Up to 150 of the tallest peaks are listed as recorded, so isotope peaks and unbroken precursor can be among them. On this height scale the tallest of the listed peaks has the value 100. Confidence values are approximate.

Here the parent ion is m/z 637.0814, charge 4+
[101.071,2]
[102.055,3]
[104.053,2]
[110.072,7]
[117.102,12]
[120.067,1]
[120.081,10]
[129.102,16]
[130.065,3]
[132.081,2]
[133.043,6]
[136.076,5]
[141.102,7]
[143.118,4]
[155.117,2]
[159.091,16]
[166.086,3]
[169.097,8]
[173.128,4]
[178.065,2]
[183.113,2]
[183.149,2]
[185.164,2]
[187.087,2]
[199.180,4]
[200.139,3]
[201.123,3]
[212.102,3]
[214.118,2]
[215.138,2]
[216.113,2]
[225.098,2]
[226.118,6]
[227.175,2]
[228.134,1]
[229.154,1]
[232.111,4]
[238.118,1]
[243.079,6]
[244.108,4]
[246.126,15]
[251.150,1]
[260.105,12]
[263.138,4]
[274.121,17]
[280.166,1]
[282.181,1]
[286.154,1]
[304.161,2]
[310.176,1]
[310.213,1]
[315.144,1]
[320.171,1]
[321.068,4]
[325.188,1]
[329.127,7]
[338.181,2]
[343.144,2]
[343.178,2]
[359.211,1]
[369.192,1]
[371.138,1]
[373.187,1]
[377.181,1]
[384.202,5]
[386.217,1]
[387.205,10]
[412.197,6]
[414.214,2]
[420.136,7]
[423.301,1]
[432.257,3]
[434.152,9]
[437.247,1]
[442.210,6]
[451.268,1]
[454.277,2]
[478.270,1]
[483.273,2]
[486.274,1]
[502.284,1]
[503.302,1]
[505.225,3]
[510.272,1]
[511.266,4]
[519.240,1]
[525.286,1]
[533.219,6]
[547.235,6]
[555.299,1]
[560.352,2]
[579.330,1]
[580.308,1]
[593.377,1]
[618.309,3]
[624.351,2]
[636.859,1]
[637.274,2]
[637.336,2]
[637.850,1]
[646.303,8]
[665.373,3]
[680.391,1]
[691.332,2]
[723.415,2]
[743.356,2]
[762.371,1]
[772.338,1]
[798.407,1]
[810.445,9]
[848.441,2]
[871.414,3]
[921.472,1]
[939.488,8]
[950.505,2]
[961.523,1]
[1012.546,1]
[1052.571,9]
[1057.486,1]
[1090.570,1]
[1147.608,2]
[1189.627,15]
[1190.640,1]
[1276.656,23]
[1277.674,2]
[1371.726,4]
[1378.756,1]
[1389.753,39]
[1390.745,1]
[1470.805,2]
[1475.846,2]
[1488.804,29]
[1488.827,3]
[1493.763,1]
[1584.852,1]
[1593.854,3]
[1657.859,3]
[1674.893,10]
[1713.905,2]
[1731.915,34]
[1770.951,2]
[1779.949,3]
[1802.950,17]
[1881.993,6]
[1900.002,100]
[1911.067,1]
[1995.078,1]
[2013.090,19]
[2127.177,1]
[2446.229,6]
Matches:
#1 VC[Carbamidomethyl]C[Carbamidomethyl]LLPAGWVLSHLESYKKRE (prob. 99%)
Modifications: carbamidomethylation on C2 and carbamidomethylation on C3 | Monoisotopic mass: 2544.2981 Da | Precursor mass error: -0.6 ppm | Backbone bonds with an ion: 19 of 20 | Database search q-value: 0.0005 | Protein's organism: Mus musculus | Precursor neutral mass: 2544.296 Da
Interpreted peaks: y2 at 304.16, y3 at 432.26, y4 at 560.35, y5 at 723.42, y6 at 810.45, y7 at 939.49, y8 at 1052.57, y9 at 1189.63, y10 at 1276.66, y11 at 1389.75, y12 at 1488.80, y13 at 1674.89, y14 at 1731.92, y15 at 1802.95, y16 at 1900.00, y16++ at 950.51, y17 at 2013.09, y20 at 2446.23, b2 at 260.11, b3 at 420.14, b4 at 533.22, b5 at 646.30, b6 at 743.36, b8 at 871.41, b9 at 1057.49, y7-H2O at 921.47, y11-H2O at 1371.73, y12-H2O at 1470.81, y13-NH3 at 1657.86, y14-H2O at 1713.91, y16-H2O at 1881.99, y17-H2O at 1995.08, a2 at 232.11, a4 at 505.23, a5 at 618.31, internal PA-CO at 141.10, internal PA at 169.10, internal LS-CO at 173.13, internal LS-H2O at 183.11, internal LL-CO at 199.18, internal LS at 201.12, internal GW-CO at 216.11, internal SH at 225.10, internal PAG at 226.12, internal LL at 227.18, internal GW at 244.11, internal C[Carbamidomethyl]L-CO at 246.13, internal HL at 251.15, internal C[Carbamidomethyl]L at 274.12, internal LPA at 282.18, internal WV at 286.15, internal AGW at 315.14, internal LSH-H2O at 320.17, internal C[Carbamidomethyl]C[Carbamidomethyl] at 321.07, internal LSH at 338.18, internal GWV at 343.18, internal C[Carbamidomethyl]LL at 387.21, internal PAGW at 412.20, internal AGWV at 414.21, internal C[Carbamidomethyl]C[Carbamidomethyl]L at 434.15, internal VLSH at 437.25, internal LSHL at 451.27, internal WVLS at 486.27, internal PAGWV at 511.27, internal C[Carbamidomethyl]C[Carbamidomethyl]LL at 547.24, internal PAGWVL at 624.35, imm(E) at 102.06, imm(H) at 110.07, imm(C(cam)) at 133.04, imm(Y) at 136.08, imm(W) at 159.09, y9 iso1 at 1190.64, y11 iso1 at 1390.75

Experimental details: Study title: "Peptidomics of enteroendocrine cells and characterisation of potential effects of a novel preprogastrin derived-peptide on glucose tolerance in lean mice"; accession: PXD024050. Biological source: Mus musculus. FACS-sorted cells or tissue homogenised in 6 M guanidine HCl, 80% acetonitrile precipitation, HLB µElution SPE, reduction and alkylation; nano-flow LC-MS/MS on Q Exactive Plus, data-dependent acquisition, PEAKS identification. The peptides were analyzed without enzymatic digestion.